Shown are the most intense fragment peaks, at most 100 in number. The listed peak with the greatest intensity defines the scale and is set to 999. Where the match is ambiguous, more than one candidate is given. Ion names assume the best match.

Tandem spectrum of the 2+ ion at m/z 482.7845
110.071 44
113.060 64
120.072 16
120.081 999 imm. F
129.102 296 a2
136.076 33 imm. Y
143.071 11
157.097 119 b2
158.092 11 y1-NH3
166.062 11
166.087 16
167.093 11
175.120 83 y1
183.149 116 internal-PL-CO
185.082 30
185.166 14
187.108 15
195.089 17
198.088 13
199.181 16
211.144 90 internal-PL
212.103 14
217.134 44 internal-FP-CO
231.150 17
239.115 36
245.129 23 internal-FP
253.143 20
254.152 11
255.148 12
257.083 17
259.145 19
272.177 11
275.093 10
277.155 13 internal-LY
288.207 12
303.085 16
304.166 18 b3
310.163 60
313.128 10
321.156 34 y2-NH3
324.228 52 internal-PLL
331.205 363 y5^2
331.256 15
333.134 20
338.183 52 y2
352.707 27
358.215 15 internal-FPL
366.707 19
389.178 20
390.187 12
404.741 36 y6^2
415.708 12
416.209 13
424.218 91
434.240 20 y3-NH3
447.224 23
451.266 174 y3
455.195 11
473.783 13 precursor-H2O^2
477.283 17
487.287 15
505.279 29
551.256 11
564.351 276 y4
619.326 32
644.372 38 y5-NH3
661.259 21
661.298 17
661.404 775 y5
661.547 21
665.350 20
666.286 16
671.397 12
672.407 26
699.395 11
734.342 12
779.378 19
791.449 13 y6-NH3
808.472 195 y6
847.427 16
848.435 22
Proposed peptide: GVFPLLYR
Chance of being right: 0.99
Could also be: nothing close
Mods: none | Elemental formula: C48H73N11O10 | Error: +0.3 ppm | Bond coverage: 6 of 7 | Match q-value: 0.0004 | Species: Homo sapiens | Residues whose order the peaks leave open: G1-V2

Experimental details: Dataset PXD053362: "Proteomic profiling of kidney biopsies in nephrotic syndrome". The sample under study is from Homo sapiens. Kidney biopsies from children and adults with idiopathic nephrotic syndrome, classified as minimal change disease or focal segmental glomerulosclerosis across three age groups, were laser-microdissected into glomeruli and tubulointerstitium and analysed by label-free proteomics. The aim was to find proteomic patterns related to histological pattern and age. Recorded for this sample: material: laser-microdissected kidney biopsy tissue (FFPE); clinical group: idiopathic nephrotic syndrome. The digesting enzyme was trypsin. Instrument: Orbitrap Exploris 480; fragmentation: HCD.